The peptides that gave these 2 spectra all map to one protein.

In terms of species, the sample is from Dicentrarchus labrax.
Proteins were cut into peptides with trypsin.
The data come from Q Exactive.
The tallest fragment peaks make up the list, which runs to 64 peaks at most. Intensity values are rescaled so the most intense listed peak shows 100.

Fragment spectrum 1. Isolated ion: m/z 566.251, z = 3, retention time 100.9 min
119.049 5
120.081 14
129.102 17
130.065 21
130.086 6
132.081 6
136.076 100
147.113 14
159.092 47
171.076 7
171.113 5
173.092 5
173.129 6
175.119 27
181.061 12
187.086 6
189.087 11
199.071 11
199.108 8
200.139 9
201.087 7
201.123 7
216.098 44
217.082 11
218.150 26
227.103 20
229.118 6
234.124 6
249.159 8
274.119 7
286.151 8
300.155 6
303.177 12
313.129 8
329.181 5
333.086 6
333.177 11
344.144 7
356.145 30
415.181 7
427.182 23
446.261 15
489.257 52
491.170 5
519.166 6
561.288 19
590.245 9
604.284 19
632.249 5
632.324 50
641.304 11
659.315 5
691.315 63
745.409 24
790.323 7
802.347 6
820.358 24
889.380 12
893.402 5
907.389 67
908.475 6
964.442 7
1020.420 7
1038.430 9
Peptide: SQLGSWMSESDWQR
Conf.: 99%
Alternative assignments: none found
Matched peaks:
m/z 159.092: immonium W
m/z 171.113: internal-LG
m/z 175.119: y1
m/z 189.087: internal-SE-CO
m/z 199.071: b2-NH3
m/z 216.098: b2
m/z 217.082: internal-SE
m/z 274.119: internal-SW
m/z 286.151: y2-NH3
m/z 303.177: y2
m/z 329.181: b3
m/z 489.257: y3
m/z 604.284: y4
m/z 641.304: b6-H2O
m/z 659.315: b6
m/z 691.315: y5
m/z 802.347: y6-H2O
m/z 820.358: y6
m/z 889.380: y7-H2O
m/z 907.389: y7
m/z 1020.420: y8-H2O
m/z 1038.430: y8

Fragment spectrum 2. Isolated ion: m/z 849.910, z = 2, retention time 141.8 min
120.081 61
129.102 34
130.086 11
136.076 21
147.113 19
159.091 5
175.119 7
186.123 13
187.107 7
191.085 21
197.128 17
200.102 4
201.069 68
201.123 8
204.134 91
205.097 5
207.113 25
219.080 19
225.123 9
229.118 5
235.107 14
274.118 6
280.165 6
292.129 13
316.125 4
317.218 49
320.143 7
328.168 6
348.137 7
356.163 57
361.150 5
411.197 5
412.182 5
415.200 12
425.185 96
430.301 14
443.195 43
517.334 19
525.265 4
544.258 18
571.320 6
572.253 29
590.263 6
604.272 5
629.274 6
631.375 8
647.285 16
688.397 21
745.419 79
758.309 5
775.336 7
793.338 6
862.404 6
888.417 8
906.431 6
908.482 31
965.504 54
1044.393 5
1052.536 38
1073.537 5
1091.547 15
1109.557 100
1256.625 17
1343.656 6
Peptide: (pyro)-QIMSFGSGYGGNSLLGK
Conf.: 99%
Alternative assignments: none found
Matched peaks:
m/z 120.081: immonium F
m/z 129.102: y1-H2O
m/z 130.086: y1-NH3
m/z 136.076: immonium Y
m/z 147.113: y1
m/z 186.123: y2-H2O
m/z 187.107: y2-NH3
m/z 191.085: internal-MS-CO
m/z 197.128: a2
m/z 201.069: internal-MS-H2O
m/z 201.123: internal-SL
m/z 204.134: y2
m/z 205.097: internal-FG
m/z 207.113: b2-H2O
m/z 219.080: internal-MS
m/z 225.123: b2
m/z 235.107: internal-SF
m/z 274.118: internal-SFG-H2O
m/z 292.129: internal-SFG
m/z 316.125: internal-GGNS
m/z 317.218: y3
m/z 328.168: a3
m/z 356.163: b3
m/z 415.200: a4
m/z 425.185: b4-H2O
m/z 430.301: y4
m/z 443.195: b4
m/z 517.334: y5
m/z 572.253: b5-H2O
m/z 590.263: b5
m/z 629.274: b6-H2O
m/z 631.375: y6
m/z 647.285: b6
m/z 688.397: y7
m/z 745.419: y8
m/z 908.482: y9
m/z 965.504: y10
m/z 1052.536: y11
m/z 1091.547: y12-H2O
m/z 1109.557: y12
m/z 1256.625: y13
m/z 1343.656: y14

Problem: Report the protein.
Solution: phosphoenolpyruvate carboxykinase (GTP) (pck2, A0A8C4DW15).

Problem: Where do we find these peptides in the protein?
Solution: SQLGSWMSESDWQR (140-153), QIMSFGSGYGGNSLLGK (257-273).

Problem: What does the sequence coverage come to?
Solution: The peptides cover 31 of the 655 residues, i.e. 5%.